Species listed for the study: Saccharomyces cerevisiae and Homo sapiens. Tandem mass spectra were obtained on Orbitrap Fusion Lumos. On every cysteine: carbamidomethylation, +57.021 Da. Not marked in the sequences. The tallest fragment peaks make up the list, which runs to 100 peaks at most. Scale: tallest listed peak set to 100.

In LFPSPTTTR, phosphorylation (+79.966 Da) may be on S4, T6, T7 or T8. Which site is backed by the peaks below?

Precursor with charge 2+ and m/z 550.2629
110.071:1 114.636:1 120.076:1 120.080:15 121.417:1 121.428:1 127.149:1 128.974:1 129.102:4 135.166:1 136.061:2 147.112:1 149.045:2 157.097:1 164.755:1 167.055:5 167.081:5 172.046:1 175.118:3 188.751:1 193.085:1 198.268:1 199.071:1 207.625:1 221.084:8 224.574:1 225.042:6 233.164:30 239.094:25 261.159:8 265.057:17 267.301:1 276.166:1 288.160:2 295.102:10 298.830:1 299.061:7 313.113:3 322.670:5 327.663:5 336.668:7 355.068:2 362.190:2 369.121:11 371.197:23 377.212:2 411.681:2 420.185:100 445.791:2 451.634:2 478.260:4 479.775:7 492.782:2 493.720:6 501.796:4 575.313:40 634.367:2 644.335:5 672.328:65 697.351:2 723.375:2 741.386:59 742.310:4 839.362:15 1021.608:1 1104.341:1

It sits on S4: LFPS(+79.97)PTTTR. y5²⁺ at 288.160, y4 at 478.260 and y5 at 575.313 can be matched with the modification on S4, but not with it on T6. The site that agrees with y5²⁺ at 288.160, y4 at 478.260 and y5 at 575.313 is S4 and not T7. Checked against y5²⁺ at 288.160, y4 at 478.260 and y5 at 575.313: S4 fits, no fit for T8.

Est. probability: 99%
Fragment ions: 175.118 y1 | 276.166 y2 | 377.212 y3 | 478.260 y4 | 575.313 y5 | 288.160 y5²⁺ | 742.310 y6 | 839.362 y7 | 420.185 y7²⁺ | 493.720 y8²⁺ | 261.159 b2 | 644.335 y6-H3PO4 | 322.670 y6-H3PO4²⁺ | 741.386 y7-H3PO4 | 371.197 y7-H3PO4²⁺ | 233.164 a2 | 265.057 internal-PS(+79.97) | 120.080 F immonium